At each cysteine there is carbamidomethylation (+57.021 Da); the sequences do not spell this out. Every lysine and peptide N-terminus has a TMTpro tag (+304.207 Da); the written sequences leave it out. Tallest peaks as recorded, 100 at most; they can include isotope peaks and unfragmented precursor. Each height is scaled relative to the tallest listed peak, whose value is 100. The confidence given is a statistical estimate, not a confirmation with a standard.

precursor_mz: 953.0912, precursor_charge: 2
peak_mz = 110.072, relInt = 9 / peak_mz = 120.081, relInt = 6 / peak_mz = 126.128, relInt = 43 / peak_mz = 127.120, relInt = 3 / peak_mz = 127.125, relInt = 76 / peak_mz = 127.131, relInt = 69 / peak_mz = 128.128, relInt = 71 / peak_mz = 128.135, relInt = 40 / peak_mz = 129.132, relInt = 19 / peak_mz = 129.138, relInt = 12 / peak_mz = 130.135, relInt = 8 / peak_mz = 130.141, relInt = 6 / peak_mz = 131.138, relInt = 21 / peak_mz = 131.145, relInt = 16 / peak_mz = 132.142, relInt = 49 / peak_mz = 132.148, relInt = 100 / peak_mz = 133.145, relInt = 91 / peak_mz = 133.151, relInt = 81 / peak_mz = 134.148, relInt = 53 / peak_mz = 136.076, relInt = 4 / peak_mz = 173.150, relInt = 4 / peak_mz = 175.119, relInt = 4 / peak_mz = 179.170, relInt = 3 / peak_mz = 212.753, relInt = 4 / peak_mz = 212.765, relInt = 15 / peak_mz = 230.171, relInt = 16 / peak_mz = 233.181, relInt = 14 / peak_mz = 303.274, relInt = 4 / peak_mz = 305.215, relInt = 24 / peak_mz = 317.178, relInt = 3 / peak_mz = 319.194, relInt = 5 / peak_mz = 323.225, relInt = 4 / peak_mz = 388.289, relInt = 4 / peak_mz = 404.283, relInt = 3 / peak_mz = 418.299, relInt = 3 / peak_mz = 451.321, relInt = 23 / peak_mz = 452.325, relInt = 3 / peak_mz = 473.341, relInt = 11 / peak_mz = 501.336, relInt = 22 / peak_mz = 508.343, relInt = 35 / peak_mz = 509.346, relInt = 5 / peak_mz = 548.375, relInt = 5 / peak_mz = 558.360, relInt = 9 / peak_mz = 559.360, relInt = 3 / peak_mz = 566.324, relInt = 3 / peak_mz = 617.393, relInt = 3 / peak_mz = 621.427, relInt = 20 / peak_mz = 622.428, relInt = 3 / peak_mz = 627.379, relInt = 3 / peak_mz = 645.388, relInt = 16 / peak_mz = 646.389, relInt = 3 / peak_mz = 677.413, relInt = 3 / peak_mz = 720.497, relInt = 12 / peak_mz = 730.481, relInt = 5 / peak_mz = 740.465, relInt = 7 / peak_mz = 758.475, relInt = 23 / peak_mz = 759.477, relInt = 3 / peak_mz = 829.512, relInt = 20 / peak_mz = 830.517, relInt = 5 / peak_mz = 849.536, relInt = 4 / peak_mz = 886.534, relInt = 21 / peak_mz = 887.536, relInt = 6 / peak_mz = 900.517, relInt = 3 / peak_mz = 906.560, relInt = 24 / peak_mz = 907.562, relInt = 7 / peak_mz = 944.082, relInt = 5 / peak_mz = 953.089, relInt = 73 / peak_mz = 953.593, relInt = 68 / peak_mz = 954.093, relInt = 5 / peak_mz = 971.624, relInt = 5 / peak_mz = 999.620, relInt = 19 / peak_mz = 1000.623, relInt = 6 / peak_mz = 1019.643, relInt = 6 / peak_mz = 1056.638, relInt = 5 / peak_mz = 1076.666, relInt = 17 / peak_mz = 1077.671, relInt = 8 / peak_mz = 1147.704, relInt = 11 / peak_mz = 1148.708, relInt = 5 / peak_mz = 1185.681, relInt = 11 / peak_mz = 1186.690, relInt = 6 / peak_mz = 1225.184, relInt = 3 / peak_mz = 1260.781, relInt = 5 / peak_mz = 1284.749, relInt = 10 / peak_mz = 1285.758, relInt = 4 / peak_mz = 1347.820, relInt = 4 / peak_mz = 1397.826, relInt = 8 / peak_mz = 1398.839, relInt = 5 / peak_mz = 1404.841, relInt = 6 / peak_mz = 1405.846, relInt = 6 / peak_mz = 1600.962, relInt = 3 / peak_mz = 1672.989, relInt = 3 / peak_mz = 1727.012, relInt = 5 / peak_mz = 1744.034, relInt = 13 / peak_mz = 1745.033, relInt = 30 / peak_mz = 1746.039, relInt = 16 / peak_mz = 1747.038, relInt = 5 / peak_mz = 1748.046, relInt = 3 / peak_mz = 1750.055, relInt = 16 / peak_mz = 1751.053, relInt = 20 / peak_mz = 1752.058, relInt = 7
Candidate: PVGSLAGIGEVLGK (0.99)
Error: +4.5 ppm
Matched intensity: 85%
Cleavages seen: 12 of 13
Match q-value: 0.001
From protein: Barrier-to-autointegration factor (BANF1, O75531)
Residues: 19-32
Neutral mass: 1904.168 Da
Order not shown by the fragments: P1-V2
Identified fragments:
- reporter ion, 126.128
- reporter ion, 127.120
- reporter ion, 127.125
- reporter ion, 127.131
- reporter ion, 128.128
- reporter ion, 128.135
- reporter ion, 129.132
- reporter ion, 129.138
- reporter ion, 130.135
- reporter ion, 130.141
- reporter ion, 131.138
- reporter ion, 131.145
- reporter ion, 132.142
- reporter ion, 132.148
- reporter ion, 133.145
- reporter ion, 133.151
- reporter ion, 134.148
- cleaved tag, 305.215
- y1+, 451.321
- y1+ isotope, 452.325
- a2+, 473.341
- b2+, 501.336
- y2+, 508.343
- y2+ isotope, 509.346
- b3+, 558.360
- b3+ isotope, 559.360
- a4+, 617.393
- y3+, 621.427
- y3+ isotope, 622.428
- b4-H2O+, 627.379
- b4+, 645.388
- b4+ isotope, 646.389
- y4+, 720.497
- a5+, 730.481
- b5-H2O+, 740.465
- b5+, 758.475
- b5+ isotope, 759.477
- b6+, 829.512
- b6+ isotope, 830.517
- y5+, 849.536
- b7+, 886.534
- b7+ isotope, 887.536
- y6+, 906.560
- y6+ isotope, 907.562
- precursor-H2O++, 944.082
- precursor++, 953.089
- precursor++ isotope, 953.593
- precursor++ 2nd isotope, 954.093
- a8+, 971.624
- b8+, 999.620
- b8+ isotope, 1000.623
- y7+, 1019.643
- b9+, 1056.638
- y8+, 1076.666
- y8+ isotope, 1077.671
- y9+, 1147.704
- y9+ isotope, 1148.708
- b10+, 1185.681
- b10+ isotope, 1186.690
- y10+, 1260.781
- b11+, 1284.749
- b11+ isotope, 1285.758
- y11+, 1347.820
- b12+, 1397.826
- b12+ isotope, 1398.839
- y12+, 1404.841
- y12+ isotope, 1405.846

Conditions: Sample species: Homo sapiens. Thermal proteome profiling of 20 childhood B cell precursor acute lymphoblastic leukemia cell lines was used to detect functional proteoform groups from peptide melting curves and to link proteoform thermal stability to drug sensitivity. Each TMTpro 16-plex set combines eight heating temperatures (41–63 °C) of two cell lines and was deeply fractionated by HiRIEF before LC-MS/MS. Protease used: trypsin. The peptide ions were fragmented by HCD; the mass spectrometer was Q Exactive HF.